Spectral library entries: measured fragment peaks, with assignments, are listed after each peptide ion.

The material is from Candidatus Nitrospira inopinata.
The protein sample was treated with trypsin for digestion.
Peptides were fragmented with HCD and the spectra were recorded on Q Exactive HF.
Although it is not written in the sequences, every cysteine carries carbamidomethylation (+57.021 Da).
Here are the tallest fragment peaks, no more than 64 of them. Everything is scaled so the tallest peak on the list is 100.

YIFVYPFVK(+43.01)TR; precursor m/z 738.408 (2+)
1) 110.072|4
2) 120.081|27 <immonium F>
3) 127.087|5
4) 129.103|7
5) 136.076|60 <immonium Y>
6) 157.097|6
7) 159.092|6
8) 175.119|15 <y1>
9) 187.087|6
10) 219.150|27 <int FV-CO>
11) 230.093|6
12) 233.165|3 <int IF-CO>
13) 245.129|4 <int PF>
14) 247.145|20 <int FV>
15) 249.160|80 <a2>
16) 261.160|8 <int IF>
17) 263.140|3 <int VY>
18) 270.182|3
19) 272.174|3
20) 276.168|3 <y2>
21) 277.155|77 <b2>
22) 299.140|3
23) 327.134|7
24) 344.198|3 <int PFV>
25) 353.190|9
26) 360.228|5 <int IFV>
27) 365.186|3
28) 367.202|3
29) 374.230|5
30) 379.203|8
31) 395.197|3
32) 395.733|11 <y6++>
33) 410.208|10 <int FVY>
34) 424.224|46 <b3>
35) 426.203|3
36) 440.218|4
37) 447.268|5 <y3>
38) 477.265|6 <y7++>
39) 495.298|8 <a4>
40) 523.293|6 <b4>
41) 542.266|3
42) 546.336|6 <y4>
43) 693.405|8 <y5>
44) 707.855|3
45) 716.368|3
46) 724.411|3
47) 725.415|5
48) 730.426|4
49) 747.452|46
50) 773.432|13 <y6-NH3>
51) 790.458|100 <y6>
52) 878.457|5
53) 893.492|3
54) 910.516|31
55) 914.976|4
56) 936.496|8 <y7-NH3>
57) 953.522|56 <y7>
58) 1009.584|12
59) 1052.590|21 <y8>
60) 1131.561|4
61) 1132.564|6
62) 1156.654|18
63) 1182.634|5 <b9-H2O>
64) 1199.660|27 <y9>
Confidence: probable